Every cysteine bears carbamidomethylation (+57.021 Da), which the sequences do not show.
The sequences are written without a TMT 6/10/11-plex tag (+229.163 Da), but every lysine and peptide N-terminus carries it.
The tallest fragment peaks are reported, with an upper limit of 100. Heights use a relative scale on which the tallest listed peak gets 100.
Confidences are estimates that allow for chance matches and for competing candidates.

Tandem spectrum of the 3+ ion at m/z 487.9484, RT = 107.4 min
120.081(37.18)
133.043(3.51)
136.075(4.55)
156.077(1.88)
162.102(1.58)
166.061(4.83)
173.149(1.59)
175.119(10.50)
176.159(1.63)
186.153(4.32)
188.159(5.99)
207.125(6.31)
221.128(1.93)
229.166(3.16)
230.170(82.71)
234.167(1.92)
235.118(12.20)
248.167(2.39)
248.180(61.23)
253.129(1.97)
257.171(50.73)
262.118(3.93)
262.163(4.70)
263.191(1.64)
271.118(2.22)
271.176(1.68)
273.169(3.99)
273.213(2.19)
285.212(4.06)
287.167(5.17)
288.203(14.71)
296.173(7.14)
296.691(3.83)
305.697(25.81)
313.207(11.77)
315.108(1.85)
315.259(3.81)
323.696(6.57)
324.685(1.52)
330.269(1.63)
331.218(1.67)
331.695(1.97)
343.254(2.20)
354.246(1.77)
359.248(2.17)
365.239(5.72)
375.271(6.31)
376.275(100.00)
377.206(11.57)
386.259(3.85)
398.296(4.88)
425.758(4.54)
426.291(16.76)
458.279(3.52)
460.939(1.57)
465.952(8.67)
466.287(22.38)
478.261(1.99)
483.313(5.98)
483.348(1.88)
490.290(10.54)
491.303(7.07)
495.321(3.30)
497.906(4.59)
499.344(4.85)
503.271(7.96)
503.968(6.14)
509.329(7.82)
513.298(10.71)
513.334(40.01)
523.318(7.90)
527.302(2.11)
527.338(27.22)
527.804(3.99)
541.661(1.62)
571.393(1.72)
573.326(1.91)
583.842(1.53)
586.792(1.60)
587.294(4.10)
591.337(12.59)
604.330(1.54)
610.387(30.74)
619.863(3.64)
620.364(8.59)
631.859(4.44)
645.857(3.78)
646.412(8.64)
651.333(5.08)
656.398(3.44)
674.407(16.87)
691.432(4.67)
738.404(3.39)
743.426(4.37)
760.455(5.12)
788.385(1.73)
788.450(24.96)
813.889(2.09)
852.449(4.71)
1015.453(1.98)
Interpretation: M(ox)LTFNPHK
Conf.: 0.99
Runners-up: none
Calculated monoisotopic mass: 1460.8216 Da; Explained intensity: 54%
Labelled peaks:
imm. F	120.081
whole tag	230.170
y2++	257.171
y3++	305.697
y1-NH3	359.248
y1	376.275
b1	377.206
b2-CH4SO	426.291
y6-NH3++	478.261
b2	490.290
y2-H2O	495.321
y2	513.334
b3-CH4SO	527.338
b3-H2O	573.326
b3	591.337
y3	610.387
b4-CH4SO	674.407
b4	738.404
b5-CH4SO	788.450
b5	852.449

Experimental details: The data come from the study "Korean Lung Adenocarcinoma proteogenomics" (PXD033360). This one is from Homo sapiens. Recorded for this sample: material: lung tissue; clinical group: never-smoker lung adenocarcinoma without EGFR or ALK alteration; extract: tryptic peptides, high-pH reversed-phase fraction, global proteome; fraction: 3. Proteolytic enzyme: trypsin. The instrument in this experiment was Q Exactive; ions were fragmented by HCD.